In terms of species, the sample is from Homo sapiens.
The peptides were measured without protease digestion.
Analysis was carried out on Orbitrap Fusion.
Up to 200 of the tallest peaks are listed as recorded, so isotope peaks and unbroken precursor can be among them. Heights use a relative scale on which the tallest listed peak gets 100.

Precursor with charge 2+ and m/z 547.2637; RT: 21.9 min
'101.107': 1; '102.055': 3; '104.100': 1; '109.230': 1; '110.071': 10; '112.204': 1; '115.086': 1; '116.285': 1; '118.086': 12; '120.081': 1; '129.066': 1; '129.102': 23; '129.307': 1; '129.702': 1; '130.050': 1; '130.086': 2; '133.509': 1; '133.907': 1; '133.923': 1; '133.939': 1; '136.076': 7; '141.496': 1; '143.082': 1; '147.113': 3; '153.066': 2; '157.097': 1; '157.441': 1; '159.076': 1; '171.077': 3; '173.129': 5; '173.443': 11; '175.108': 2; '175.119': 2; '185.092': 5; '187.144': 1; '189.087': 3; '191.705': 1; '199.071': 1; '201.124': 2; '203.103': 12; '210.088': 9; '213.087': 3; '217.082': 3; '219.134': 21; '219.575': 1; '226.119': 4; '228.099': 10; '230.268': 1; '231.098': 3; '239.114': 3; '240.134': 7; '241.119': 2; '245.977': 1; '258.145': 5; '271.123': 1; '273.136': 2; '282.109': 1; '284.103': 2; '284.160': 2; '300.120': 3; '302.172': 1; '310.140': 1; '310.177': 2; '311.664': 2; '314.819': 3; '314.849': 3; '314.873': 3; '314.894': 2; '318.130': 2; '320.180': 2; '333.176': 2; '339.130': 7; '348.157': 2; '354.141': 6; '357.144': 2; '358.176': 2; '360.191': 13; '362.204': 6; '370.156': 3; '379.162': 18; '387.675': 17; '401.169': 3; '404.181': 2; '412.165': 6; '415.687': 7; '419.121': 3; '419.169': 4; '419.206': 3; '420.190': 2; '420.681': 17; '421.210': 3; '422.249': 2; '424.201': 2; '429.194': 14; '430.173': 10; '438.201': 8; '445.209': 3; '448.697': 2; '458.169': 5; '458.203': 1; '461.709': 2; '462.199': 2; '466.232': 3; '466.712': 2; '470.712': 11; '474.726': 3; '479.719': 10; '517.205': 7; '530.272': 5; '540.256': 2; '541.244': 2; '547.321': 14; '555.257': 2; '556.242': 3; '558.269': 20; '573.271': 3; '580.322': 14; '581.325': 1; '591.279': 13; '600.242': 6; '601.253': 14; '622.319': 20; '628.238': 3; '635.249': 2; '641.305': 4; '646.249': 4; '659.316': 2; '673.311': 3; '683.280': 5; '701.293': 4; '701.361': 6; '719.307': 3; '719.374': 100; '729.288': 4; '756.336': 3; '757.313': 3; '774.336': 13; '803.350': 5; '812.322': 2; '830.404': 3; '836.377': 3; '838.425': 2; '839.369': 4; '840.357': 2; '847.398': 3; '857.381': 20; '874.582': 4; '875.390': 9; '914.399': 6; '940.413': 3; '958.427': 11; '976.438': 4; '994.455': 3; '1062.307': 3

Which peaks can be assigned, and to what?
118.086 y1 +V, 219.134 y2 +T, 320.180 y3 +T, 673.311 y6 +HTD, 836.377 y7 +Y, 258.145 b2 +KE, 421.210 b3 +Y, 558.269 b4 +H, 659.316 b5 +T, 774.336 b6 +D, 387.675 b6²⁺, 875.390 b7 +T, 438.201 b7²⁺, 976.438 b8 +T, 201.124 y2-H2O, 302.172 y3-H2O, 240.134 b2-H2O, 241.119 b2-NH3, 404.181 b3-NH3, 540.256 b4-H2O, 541.244 b4-NH3, 271.123 b4-NH3²⁺, 641.305 b5-H2O, 756.336 b6-H2O, 757.313 b6-NH3, 379.162 b6-NH3²⁺, 857.381 b7-H2O, 429.194 b7-H2O²⁺, 958.427 b8-H2O, 479.719 b8-H2O²⁺, 101.107 a1, 530.272 a4, 847.398 a7, 300.120 int(TDT-H2O), 318.130 int(TDT), 354.141 int(HTD), 412.165 int(EYH-H2O), 430.173 int(EYH), 517.205 int(YHTD), 102.055 imm E, 110.071 imm H, 136.076 imm Y

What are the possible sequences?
{"KEYHTDTTV": "99%"}

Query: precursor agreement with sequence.
Theory gives m/z 547.2617; the error is then +3.7 ppm.